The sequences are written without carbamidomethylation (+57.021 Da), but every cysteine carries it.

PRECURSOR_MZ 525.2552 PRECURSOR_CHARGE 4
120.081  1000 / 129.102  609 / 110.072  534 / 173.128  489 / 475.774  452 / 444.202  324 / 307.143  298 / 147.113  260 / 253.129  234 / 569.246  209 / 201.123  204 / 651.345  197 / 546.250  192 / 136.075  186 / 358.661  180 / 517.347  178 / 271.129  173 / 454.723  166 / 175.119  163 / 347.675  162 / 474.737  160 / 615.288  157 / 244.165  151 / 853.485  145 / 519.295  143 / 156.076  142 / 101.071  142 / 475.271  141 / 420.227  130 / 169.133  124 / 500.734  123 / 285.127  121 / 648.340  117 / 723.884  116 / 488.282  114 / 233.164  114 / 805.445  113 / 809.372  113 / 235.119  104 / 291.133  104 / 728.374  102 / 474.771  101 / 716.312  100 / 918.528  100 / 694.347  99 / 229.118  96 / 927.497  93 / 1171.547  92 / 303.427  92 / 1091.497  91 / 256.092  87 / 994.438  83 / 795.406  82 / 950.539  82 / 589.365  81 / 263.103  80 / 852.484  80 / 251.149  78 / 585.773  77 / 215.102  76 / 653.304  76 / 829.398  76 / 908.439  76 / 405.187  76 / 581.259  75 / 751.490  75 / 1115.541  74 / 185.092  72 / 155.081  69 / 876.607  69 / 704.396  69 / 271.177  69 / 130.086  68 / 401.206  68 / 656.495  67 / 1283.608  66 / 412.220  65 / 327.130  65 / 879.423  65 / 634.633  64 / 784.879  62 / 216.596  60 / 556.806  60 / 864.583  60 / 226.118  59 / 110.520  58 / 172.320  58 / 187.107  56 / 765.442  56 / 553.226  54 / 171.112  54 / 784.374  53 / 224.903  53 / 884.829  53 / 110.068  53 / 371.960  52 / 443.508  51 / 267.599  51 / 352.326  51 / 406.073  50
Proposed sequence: VPGNYHFLFDVDLHHCK (confidence 99%)
Chemical formula: C97H136N26O25S
Calculated mass: 2096.9891 Da
Precursor error: +1.3 ppm
Explained intensity: 38%
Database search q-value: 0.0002
Measured neutral mass: 2096.992 Da
Residues the ladder does not order: V1-P2, G3-Y5, H6-F7, F9-D10
Identified fragments: 110.072: imm H, 120.081: imm F, 129.102: y1-H2O, 130.086: y1-NH3, 136.075: imm Y, 147.113: y1, 169.133: a2, 291.133: y4++, 307.143: y2, 347.675: y5++, 405.187: y6++, 444.202: y3, 454.723: y7++, 569.246: PGNYH internal, 581.259: y4, 585.773: y9++, 634.633: y15+++, 694.347: y5, 716.312: PGNYHF internal, 784.374: y12++, 784.879: y12++ iso1, 809.372: y6, 908.439: y7, 1283.608: y10

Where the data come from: Protease used: trypsin. MS used: Q Exactive HF-X.